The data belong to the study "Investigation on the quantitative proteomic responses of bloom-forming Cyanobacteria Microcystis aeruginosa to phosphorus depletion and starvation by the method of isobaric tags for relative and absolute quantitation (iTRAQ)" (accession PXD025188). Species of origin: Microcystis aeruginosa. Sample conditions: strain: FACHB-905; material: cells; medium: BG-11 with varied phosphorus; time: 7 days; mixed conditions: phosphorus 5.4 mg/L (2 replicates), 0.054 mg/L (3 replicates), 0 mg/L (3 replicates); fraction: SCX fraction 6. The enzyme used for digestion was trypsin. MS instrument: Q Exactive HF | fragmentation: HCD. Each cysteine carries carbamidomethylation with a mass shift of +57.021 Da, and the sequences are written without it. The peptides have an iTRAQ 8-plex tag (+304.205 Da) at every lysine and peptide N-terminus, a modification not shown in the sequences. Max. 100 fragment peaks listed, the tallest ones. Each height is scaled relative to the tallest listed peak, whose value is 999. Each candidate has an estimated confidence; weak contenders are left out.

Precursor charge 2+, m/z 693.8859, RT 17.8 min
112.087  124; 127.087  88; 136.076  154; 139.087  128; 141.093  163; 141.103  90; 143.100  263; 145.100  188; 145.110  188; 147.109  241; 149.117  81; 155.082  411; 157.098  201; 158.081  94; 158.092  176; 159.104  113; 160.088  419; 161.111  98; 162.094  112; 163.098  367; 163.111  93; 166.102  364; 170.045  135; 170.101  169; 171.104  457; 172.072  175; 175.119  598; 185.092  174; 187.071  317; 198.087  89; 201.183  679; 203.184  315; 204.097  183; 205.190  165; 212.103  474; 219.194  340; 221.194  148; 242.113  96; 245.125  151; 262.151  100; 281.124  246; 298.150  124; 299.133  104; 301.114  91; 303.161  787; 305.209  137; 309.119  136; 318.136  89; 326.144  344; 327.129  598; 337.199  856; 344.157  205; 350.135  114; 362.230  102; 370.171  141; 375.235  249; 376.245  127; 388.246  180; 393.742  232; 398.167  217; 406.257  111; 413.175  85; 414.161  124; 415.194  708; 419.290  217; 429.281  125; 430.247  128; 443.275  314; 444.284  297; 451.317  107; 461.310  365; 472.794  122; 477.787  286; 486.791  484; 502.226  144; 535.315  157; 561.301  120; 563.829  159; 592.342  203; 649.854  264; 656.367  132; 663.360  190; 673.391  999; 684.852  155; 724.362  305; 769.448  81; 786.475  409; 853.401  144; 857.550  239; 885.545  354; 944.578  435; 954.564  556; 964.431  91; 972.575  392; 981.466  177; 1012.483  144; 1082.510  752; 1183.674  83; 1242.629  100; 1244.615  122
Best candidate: RPDIVSPGGNA, very high
Modifications: only the fixed ones
Calculated monoisotopic mass: 1385.7570 Da
Cleavages seen: 8 of 10
Protein match: Allophycocyanin alpha chain (apcA, B0JRU9)
Taxon: Microcystis aeruginosa
Measured neutral mass: 1385.757 Da
Cleavage: one end was not made by the enzyme
Residues whose order the peaks leave open: P2-D3, N10-A11
Peak labels: 673.39: b3; 415.19: y5; 954.56: b6-H2O; 486.79: b6++; 212.10: internal PGG; 944.58: a6; 786.48: b4; 972.58: b6; 461.31: b1; 885.55: b5; 326.14: internal PGGN; 187.07: y2-NH3; 443.28: b5++; 477.79: b6-H2O++; 857.55: a5; 398.17: y5-NH3; 592.34: b9++; 204.10: y2; 563.83: b8++; 535.32: b7++; 502.23: y6; 305.21: tag ion; 656.37: b3-NH3; 112.09: R-NH3 immonium; 299.13: internal SPGG; 242.11: internal SPG; 301.11: y4-NH3; 318.14: y4; 1183.67: b9; 769.45: b4-NH3